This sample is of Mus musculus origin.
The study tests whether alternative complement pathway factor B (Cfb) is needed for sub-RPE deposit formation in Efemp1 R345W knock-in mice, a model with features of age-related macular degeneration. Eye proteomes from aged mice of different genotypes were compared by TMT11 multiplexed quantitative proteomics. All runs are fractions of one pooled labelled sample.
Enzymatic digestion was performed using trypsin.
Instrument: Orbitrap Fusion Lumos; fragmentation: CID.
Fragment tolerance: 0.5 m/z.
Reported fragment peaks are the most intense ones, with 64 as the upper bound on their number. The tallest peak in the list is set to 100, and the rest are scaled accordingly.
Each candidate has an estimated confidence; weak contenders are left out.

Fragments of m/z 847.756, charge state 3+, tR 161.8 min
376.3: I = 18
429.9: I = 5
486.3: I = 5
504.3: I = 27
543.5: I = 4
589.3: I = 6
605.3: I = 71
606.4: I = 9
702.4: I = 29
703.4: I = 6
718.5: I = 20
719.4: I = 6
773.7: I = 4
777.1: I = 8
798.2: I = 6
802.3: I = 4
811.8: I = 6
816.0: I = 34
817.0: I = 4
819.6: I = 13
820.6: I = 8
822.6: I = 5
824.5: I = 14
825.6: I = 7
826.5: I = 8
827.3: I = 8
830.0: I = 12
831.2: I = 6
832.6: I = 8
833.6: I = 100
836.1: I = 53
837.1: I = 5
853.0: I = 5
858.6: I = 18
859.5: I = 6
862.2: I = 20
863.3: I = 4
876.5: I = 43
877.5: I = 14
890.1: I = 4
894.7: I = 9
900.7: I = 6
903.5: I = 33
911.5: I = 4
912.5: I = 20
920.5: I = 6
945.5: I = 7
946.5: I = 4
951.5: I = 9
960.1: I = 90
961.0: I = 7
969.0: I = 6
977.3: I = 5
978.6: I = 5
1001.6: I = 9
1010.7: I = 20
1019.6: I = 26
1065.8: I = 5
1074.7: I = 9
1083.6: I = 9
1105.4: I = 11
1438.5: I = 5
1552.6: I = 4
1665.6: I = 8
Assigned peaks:
376.3 y1 +K(tmt)
504.3 y2 +Q
605.3 y3 +T
718.5 y4 +L
819.6 y5 +T
876.5 y6 +G
920.5 y13++
589.3 b3 +(tmt)-C(cam)QA
702.4 b4 +I
1105.4 b7 +C(cam)DQ
1438.5 b9 +W(diox)D
1552.6 b10 +N
777.1 b10++
1665.6 b11 +L
833.6 b11++
862.2 b12++ +G
912.5 b13++ +T
969.0 b14++ +L
1019.6 b15++ +T
1083.6 b16++ +Q
486.3 y2-H2O
858.6 y6-H2O
543.5 y8-H2O++
911.5 y13-H2O++
824.5 b11-H2O++
853.0 b12-H2O++
903.5 b13-H2O++
960.1 b14-H2O++
1010.7 b15-H2O++
1074.7 b16-H2O++
606.4 y3 M+1
703.4 b4 M+1
719.4 y4 M+1
820.6 y5 M+1
877.5 y6 M+1
Possible peptides:
1) (tmt)-C(cam)QAIC(cam)DQW(diox)DNLGTLTQK(tmt) (prob. 0.85)
2) none of these (prob. 0.15)
PTMs: a TMT 6/10/11-plex tag on the N-terminus, carbamidomethylation on C1, carbamidomethylation on C5, dioxidation on W8 and a TMT 6/10/11-plex tag on K17; Intensity explained: 73%; Bond coverage: 11 of 16; Protein: Alpha-actinin-3 (Actn3, O88990); Residues: 489-505; Protein's organism: Mus musculus; Neutral mass: 2540.246 Da